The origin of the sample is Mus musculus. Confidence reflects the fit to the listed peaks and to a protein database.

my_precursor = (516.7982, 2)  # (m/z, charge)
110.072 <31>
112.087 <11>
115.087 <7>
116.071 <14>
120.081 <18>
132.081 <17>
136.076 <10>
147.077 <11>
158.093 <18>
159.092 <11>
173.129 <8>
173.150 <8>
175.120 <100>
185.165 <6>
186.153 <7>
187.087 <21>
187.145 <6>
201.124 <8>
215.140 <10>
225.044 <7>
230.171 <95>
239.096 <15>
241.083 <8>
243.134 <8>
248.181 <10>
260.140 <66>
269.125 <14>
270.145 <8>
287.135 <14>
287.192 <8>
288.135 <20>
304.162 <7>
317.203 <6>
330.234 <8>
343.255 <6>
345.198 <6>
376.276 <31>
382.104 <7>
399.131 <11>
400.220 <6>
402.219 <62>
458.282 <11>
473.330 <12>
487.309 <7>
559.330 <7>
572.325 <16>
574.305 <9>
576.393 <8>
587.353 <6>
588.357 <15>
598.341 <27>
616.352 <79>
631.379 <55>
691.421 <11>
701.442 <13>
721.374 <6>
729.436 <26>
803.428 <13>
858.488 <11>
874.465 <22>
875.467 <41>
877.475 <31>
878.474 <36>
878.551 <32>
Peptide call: (+229.16)-GN(+0.98)LTLER
Match confidence: 75%
Competing matches: (+229.16)-GN(+0.98)LTIER (25%)
Ions assigned, taking the likeliest candidate: 112.09 is immonium R-NH3 | 158.09 is y1-NH3 | 175.12 is y1 | 230.17 is whole tag | 287.14 is y2-NH3 | 287.19 is b1 | 304.16 is y2 | 400.22 is y3-NH3 | 402.22 is b2 | 487.31 is a3 | 588.36 is a4 | 598.34 is b4-H2O | 616.35 is b4 | 631.38 is y5 | 701.44 is a5 | 729.44 is b5